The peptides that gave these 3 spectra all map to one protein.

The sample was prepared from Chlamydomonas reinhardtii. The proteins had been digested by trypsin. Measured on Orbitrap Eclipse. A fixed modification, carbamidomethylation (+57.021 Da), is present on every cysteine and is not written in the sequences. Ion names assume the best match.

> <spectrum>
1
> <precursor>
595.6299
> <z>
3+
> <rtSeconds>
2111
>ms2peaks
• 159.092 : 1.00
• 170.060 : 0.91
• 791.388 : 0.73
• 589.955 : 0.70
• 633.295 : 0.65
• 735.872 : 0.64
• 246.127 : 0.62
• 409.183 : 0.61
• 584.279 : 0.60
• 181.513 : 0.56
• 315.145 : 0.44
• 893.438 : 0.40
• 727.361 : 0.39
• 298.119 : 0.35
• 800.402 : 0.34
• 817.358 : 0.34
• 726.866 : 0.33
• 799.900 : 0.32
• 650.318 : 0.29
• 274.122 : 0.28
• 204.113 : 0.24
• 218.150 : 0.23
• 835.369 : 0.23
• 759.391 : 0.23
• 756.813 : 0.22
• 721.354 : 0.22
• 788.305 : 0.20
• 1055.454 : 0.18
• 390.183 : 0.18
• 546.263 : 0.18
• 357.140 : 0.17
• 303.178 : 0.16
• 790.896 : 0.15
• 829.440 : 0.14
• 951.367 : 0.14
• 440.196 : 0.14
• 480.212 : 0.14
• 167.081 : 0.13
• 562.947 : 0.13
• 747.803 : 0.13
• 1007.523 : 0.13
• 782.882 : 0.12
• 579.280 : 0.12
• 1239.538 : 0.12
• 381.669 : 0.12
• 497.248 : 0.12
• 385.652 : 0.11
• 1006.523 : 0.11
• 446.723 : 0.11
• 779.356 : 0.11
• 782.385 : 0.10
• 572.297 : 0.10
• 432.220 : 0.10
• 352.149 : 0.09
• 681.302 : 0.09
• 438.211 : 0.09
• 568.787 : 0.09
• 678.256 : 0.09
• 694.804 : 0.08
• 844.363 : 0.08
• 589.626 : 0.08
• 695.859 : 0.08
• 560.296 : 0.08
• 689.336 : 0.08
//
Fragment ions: 218.150 is y2; 480.212 is y4; 579.280 is y5; 650.318 is y6; 721.354 is y7; 893.438 is y9; 1006.523 is y10; 572.297 is y11^2; 735.872 is y14^2; 799.900 is y15^2; 315.145 is b2; 779.356 is b6; 390.183 is b6^2; 446.723 is b7^2; 497.248 is b8^2; 633.295 is y6-17; 829.440 is y9-64; 727.361 is y14-17^2; 790.896 is y15-18^2; 791.388 is y15-17^2; 298.119 is b2-17; 381.669 is b6-17^2; 438.211 is b7-17^2; 589.626 is parent-18^3; 589.955 is parent-17^3; 159.092 is imm. W; 800.402 is y15^2 isotope; 1007.523 is y10 isotope
Best match: WQQQAHLTAAAVM[+15.9949]DAK
Confidence: 0.99

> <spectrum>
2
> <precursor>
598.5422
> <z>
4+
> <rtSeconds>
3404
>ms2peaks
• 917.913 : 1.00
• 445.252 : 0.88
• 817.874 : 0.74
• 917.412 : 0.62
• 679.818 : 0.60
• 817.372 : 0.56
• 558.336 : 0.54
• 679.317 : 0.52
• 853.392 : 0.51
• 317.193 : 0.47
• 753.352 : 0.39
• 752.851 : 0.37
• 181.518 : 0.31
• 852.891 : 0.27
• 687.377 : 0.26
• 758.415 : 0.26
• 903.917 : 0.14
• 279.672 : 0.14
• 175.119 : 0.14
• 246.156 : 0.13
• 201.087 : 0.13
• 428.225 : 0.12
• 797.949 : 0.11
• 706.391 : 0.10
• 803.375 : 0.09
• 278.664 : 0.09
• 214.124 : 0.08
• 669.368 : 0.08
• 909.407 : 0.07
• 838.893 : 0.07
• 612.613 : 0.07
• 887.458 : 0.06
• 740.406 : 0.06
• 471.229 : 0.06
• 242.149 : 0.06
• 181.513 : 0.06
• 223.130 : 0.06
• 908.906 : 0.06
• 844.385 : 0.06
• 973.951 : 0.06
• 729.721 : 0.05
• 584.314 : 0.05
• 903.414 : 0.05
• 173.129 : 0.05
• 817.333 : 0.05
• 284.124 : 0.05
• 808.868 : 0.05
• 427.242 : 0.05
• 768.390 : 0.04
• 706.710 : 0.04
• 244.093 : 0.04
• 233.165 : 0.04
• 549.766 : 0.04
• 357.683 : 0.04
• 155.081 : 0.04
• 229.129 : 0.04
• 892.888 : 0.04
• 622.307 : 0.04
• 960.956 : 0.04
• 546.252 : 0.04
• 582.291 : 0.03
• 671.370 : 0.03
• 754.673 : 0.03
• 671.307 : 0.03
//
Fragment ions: 175.119 is y1; 246.156 is y2; 317.193 is y3; 445.252 is y4; 223.130 is y4^2; 558.336 is y5; 279.672 is y5^2; 687.377 is y6; 758.415 is y7; 887.458 is y8; 960.956 is y16^2; 471.229 is b4; 584.314 is b5; 679.317 is b11^2; 752.851 is b12^2; 817.372 is b13^2; 852.891 is b14^2; 917.412 is b15^2; 973.951 is b16^2; 229.129 is y2-17; 427.242 is y4-18; 428.225 is y4-17; 669.368 is y6-18; 740.406 is y7-18; 844.385 is b14-17^2; 908.906 is b15-17^2; 201.087 is EA internal; 242.149 is LQ internal; 244.093 is EN internal; 679.818 is b11^2 isotope; 753.352 is b12^2 isotope; 817.874 is b13^2 isotope; 853.392 is b14^2 isotope; 909.407 is b15-17^2 isotope; 917.913 is b15^2 isotope
Best match: ERNALENMRQDFEAELQAAR
Confidence: 0.99

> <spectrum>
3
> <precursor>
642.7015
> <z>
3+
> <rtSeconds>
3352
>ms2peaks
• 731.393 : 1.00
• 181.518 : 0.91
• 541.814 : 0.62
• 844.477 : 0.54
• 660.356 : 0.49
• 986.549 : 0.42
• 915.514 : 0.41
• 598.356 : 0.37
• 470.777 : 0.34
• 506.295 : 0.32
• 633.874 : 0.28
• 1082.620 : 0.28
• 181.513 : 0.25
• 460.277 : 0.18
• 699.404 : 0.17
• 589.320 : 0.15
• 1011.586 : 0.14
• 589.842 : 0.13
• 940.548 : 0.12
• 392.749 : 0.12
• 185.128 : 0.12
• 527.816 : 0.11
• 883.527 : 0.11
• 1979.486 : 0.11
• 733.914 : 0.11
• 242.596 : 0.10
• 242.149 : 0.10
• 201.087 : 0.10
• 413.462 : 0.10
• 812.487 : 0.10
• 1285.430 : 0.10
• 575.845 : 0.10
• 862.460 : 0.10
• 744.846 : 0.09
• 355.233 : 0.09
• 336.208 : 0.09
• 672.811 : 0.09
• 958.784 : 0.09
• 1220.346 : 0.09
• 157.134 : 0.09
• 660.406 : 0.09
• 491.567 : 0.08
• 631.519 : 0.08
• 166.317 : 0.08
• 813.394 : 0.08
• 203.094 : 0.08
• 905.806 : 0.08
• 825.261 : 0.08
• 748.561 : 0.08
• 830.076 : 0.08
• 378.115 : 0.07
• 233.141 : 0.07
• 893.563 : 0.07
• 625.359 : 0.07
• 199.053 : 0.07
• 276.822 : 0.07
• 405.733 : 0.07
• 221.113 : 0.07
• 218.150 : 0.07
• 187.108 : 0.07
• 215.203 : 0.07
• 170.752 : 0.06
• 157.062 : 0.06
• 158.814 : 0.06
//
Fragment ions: 218.150 is y2; 460.277 is y4; 589.320 is y5; 660.356 is y6; 731.393 is y7; 844.477 is y8; 915.514 is y9; 986.549 is y10; 699.404 is b6; 812.487 is b7; 940.548 is b8; 470.777 is b8^2; 1011.586 is b9; 506.295 is b9^2; 1082.620 is b10; 541.814 is b10^2; 598.356 is b11^2; 633.874 is b12^2; 733.914 is b14^2; 589.842 is b11-17^2; 625.359 is b12-17^2; 157.134 is AI-28 internal; 185.128 is AI internal; 201.087 is AE internal; 242.149 is LQ internal; 355.233 is LLQ internal
Best match: KKAEELLQAAIAAELEAK
Confidence: 0.99

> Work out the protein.
Uncharacterized protein (CHLRE_10g424000v5, A0A2K3D9D7).

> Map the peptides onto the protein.
KKAEELLQAAIAAELEAK (428-445), ERNALENMRQDFEAELQAAR (472-491), WQQQAHLTAAAVMDAK (555-570).

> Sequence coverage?
6% coverage, from 54 of 858 residues.